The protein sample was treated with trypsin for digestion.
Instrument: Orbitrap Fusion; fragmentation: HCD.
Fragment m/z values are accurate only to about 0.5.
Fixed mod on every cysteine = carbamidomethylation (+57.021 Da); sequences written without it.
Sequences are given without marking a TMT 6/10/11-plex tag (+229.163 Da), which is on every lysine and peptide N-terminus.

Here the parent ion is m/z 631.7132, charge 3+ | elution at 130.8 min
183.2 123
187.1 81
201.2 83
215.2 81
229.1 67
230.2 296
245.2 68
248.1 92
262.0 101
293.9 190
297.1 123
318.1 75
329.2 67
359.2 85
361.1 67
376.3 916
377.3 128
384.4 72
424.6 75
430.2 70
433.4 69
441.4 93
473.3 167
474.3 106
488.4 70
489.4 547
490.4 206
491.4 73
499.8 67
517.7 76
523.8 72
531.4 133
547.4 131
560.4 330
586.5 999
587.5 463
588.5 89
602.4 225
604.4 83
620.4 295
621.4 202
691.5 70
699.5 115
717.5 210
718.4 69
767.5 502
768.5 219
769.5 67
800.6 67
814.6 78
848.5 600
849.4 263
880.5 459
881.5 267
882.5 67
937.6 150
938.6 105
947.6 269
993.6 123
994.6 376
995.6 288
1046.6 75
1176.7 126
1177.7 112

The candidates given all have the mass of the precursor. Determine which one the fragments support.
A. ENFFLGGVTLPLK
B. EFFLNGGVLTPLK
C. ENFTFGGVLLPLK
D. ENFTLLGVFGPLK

A, peptide ENFFLGGVTLPLK.

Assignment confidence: 99%
Matched peaks:
245.2 → y_2++
293.9 → y_3++
359.2 → b_1
376.3 → y_1
377.3 → y_1 isotope
473.3 → b_2
489.4 → y_2
490.4 → y_2 isotope
547.4 → b_8++
586.5 → y_3
587.5 → y_3 isotope
602.4 → b_3-H2O
620.4 → b_3
699.5 → y_4
767.5 → b_4
768.5 → b_4 isotope
800.6 → y_5
880.5 → b_5
881.5 → b_5 isotope
937.6 → b_6
938.6 → b_6 isotope
994.6 → b_7
995.6 → b_7 isotope
1176.7 → b_9-H2O
1177.7 → b_9-H2O isotope